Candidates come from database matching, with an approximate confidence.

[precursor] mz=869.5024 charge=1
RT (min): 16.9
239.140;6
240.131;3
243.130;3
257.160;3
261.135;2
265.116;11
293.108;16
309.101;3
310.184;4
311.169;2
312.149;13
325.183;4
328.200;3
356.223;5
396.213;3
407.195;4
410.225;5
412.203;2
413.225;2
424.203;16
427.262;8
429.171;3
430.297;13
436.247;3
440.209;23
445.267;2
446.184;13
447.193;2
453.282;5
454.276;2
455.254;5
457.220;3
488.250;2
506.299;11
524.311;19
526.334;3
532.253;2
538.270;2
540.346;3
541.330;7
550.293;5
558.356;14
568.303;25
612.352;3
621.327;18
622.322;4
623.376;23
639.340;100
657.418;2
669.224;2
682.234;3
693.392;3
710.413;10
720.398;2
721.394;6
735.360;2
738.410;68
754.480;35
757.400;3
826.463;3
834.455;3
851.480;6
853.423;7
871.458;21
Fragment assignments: y4 = 430.297 | y5 = 558.356 | y6 = 657.418 | y7 = 754.480 | b3 = 312.149 | b4 = 440.209 | b5 = 568.303 | b6 = 639.340 | b7 = 738.410 | y5-NH3 = 541.330 | b5-H2O = 550.293 | b6-H2O = 621.327 | b6-NH3 = 622.322 | b7-H2O = 720.398 | a7 = 710.413 | prec-H2O = 851.480 | int. QK = 257.160 | int. PVQ = 325.183 | int. QKA = 328.200 | int. VQK = 356.223 | int. VQKA = 427.262 | int. PVQK = 453.282 | int. PVQKA = 524.311 | int. PVQKAV = 623.376
Likeliest peptide: DPVQKAVL
Match confidence: fair
Runners-up: DPVQKAVI - speculative
Leucine and isoleucine cannot be told apart here.
Measured neutral mass: 868.495 Da

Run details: This sample is of Homo sapiens origin. Sample conditions: material: pleural effusion cells; clinical group: epithelioid malignant pleural mesothelioma; extract: HLA class I peptides (W6/32 immunoprecipitation). No protease digestion was performed before the peptides were measured. The experiment used Bruker Daltonics timsTOF series as its mass spectrometer.